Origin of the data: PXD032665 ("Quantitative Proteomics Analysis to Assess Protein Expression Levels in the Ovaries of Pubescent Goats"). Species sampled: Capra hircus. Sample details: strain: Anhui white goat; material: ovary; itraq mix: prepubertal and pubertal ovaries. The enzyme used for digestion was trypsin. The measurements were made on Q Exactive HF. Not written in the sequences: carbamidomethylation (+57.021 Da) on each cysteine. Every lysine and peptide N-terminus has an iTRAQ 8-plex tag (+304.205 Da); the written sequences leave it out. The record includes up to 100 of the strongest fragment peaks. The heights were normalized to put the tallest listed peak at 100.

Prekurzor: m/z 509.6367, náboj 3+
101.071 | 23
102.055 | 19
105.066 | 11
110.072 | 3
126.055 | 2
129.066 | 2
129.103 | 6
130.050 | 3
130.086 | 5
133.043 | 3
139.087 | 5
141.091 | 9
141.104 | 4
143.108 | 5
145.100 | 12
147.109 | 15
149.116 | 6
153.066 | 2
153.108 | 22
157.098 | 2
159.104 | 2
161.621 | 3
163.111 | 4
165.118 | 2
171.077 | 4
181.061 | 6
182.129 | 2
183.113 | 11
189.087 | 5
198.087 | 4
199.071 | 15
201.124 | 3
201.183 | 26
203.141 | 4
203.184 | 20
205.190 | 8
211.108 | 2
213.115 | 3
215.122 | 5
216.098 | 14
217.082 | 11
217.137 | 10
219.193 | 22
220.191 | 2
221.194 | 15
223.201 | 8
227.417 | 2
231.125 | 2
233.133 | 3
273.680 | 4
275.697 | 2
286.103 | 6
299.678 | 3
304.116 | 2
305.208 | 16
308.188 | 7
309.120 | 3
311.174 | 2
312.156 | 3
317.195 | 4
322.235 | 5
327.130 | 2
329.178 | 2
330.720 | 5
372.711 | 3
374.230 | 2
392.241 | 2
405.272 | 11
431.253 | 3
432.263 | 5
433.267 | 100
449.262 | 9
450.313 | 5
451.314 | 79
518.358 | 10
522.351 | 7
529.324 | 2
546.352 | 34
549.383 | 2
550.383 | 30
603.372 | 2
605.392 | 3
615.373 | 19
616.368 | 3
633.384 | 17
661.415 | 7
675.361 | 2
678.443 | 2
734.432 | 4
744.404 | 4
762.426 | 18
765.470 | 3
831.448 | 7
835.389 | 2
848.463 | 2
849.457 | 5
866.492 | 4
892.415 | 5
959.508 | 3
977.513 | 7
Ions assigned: y(1) (451.314) | y(2) (550.383) | y(2)(2+) (275.697) | y(3) (678.443) | y(4) (765.470) | b(1) (433.267) | b(2) (546.352) | b(3) (633.384) | b(4) (762.426) | b(5) (849.457) | b(6) (977.513) | y(3)-17 (661.415) | y(4)-18(2+) (374.230) | b(2)-17 (529.324) | b(3)-18 (615.373) | b(4)-18 (744.404) | b(5)-18 (831.448) | b(6)-18 (959.508) | a(1) (405.272) | a(2) (518.358) | a(3) (605.392) | a(4) (734.432) | internal-LS-18 (183.113) | internal-SE-28 (189.087) | internal-SQ-18 (198.087) | internal-SE-18 (199.071) | internal-LS (201.124) | internal-SQ (216.098) | internal-SE (217.082) | immonium Q (101.071) | immonium E (102.055) | intact tag (305.208)
Assignment: QLSESQVK
Conf.: almost certain
Share of listed intensity explained: 57%
Backbone bonds with an ion: 7 of 7
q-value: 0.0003
Residues the ladder does not order: none